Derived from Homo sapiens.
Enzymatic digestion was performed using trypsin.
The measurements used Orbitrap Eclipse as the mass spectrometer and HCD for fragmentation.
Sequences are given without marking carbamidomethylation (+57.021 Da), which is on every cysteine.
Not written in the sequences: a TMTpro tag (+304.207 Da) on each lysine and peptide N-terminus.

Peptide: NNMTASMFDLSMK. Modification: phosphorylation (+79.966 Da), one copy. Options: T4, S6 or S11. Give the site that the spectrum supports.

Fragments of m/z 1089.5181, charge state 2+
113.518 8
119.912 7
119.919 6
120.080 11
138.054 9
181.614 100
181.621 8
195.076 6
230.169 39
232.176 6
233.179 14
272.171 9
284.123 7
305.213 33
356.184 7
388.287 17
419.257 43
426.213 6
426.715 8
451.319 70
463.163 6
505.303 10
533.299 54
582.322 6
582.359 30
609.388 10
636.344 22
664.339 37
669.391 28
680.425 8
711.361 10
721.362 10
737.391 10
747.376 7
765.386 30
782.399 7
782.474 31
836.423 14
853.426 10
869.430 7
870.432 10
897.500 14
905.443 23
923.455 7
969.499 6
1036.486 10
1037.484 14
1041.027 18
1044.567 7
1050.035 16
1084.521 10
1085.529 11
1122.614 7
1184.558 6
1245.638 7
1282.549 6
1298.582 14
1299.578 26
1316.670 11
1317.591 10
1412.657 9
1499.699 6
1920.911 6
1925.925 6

The modification resides on S6; written in full, NNMTAS(ph)MFDLSMK. Judged by b4+ at 765.386 and b5+ at 836.423, the fit is to S6 and not to T4. Fits S6, not S11: y3+ at 669.391, y4+ at 782.474 and y5+ at 897.500.

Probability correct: 0.99
Matched peaks: 451.32: y1+, 533.30: b2+, 419.26: b1+, 664.34: b3+, 305.21: intact tag, 782.47: y4+, 582.36: y2+, 765.39: b4+, 669.39: y3+, 905.44: b6-H3PO4+, 636.34: a3+, 897.50: y5+, 836.42: b5+, 1298.58: b9-H3PO4+, 120.08: F immonium, 505.30: a2+, 737.39: a4+, 1036.49: b7-H3PO4+, 1044.57: y6+, 747.38: b4-H2O+